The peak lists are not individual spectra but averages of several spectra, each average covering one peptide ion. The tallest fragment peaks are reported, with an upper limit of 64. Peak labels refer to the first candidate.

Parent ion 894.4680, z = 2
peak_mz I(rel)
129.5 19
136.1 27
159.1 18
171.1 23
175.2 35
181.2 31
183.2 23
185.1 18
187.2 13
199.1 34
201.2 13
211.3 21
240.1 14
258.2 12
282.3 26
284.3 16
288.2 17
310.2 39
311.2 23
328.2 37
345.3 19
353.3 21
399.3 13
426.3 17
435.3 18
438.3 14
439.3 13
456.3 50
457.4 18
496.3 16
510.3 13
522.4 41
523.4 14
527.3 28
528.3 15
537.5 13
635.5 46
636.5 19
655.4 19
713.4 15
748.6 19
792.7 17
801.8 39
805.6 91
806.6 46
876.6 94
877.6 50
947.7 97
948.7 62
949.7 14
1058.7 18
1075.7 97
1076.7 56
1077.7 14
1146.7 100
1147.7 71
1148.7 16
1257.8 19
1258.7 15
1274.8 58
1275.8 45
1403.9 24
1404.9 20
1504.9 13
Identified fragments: y1 +R at 175.2; y2 +L at 288.2; y3 +F at 435.3; y4 +S at 522.4; y5 +L at 635.5; y6 +I at 748.6; y7 +G at 805.6; y8 +A at 876.6; y9 +A at 947.7; y10 +Q at 1075.7; y11 +A at 1146.7; y12 +Q at 1274.8; y13 +E at 1403.9; y14 +T at 1504.9; y15++ +P at 801.8; b2 +DA at 187.2; b3 +P at 284.3; b7 at 713.4; y10-NH3 at 1058.7; y12-NH3 at 1257.8; b5-H2O at 496.3; a2 at 159.1; y4 M+1 at 523.4; y5 M+1 at 636.5; y7 M+1 at 806.6; y8 M+1 at 877.6; y9 M+1 at 948.7; y10 M+1 at 1076.7; y11 M+1 at 1147.7; y12-NH3 M+1 at 1258.7; y12 M+1 at 1275.8; y13 M+1 at 1404.9
Candidate: DAPTEQAQAAGILSFLR [near certain, 99%]
Mods: none
Monoisotopic mass: 1786.9214 Da
Explained intensity: 66%
Backbone bonds with an ion: 15 of 16
Residues the ladder does not order: D1-A2

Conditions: organism=Zea mays. Fragmented using HCD. Fragment masses are of low resolution, good to about 0.5 m/z.